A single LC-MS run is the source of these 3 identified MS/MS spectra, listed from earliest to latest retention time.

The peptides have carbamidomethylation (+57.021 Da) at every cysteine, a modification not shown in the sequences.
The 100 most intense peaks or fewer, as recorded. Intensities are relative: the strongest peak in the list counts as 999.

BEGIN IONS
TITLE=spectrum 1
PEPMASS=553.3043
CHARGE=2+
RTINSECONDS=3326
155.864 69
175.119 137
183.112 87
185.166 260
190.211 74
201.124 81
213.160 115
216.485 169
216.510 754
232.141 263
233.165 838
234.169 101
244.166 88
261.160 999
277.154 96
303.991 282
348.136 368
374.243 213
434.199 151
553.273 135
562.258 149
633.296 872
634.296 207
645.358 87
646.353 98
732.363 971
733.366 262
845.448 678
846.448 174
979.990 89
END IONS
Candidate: FLIVAQSDGR
Reliability: secure, 99%
Not ruled out: none
Fragment assignments: 175.119 is y1+, 232.141 is y2+, 434.199 is y4+, 562.258 is y5+, 633.296 is y6+, 732.363 is y7+, 845.448 is y8+, 261.160 is b2+, 374.243 is b3+, 233.165 is a2+, 185.166 is int(IV-CO), 213.160 is int(IV), 234.169 is a2+ isotope, 634.296 is y6+ isotope, 733.366 is y7+ isotope, 846.448 is y8+ isotope

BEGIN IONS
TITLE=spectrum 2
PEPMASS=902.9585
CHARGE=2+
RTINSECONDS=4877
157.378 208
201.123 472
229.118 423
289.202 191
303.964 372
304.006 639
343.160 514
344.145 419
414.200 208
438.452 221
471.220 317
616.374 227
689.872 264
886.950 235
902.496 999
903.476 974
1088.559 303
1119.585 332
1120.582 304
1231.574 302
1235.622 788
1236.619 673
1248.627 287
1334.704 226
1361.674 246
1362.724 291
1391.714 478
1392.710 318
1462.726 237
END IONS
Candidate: DLNAGVFNTQENELLK
Reliability: probable, 90%
Not ruled out: none
Fragment assignments: 616.374 is y5+, 1088.559 is y9+, 1235.622 is y10+, 1334.704 is y11+, 1391.714 is y12+, 1462.726 is y13+, 229.118 is b2+, 343.160 is b3+, 414.200 is b4+, 471.220 is b5+, 201.123 is a2+, 1236.619 is y10+ isotope, 1392.710 is y12+ isotope

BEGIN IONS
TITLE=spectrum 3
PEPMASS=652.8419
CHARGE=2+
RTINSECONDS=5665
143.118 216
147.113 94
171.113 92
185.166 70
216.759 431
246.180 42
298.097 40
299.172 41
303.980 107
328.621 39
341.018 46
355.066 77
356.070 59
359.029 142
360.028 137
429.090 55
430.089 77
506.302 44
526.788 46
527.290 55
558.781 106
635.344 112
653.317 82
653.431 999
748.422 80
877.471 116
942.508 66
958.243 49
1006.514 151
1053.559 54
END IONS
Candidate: GLQEEIEM[Oxidation]LVK
Reliability: secure, 99%
Not ruled out: none
Fragment assignments: 147.113 is y1+, 246.180 is y2+, 506.302 is y4+, 635.344 is y5+, 748.422 is y6+, 877.471 is y7+, 1006.514 is y8+, 171.113 is b2+, 299.172 is b3+, 558.781 is y9-H2O++, 143.118 is a2+

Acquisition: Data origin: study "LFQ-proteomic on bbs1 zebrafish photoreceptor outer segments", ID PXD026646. Sample organism: Danio rerio. Conditions of this sample: material: photoreceptor outer segments (retina); genotype: bbs1 knockout; time: adult, 5 months; extract: sucrose gradient enriched outer segments. Enzyme: trypsin. Acquisition: HCD on Q Exactive HF.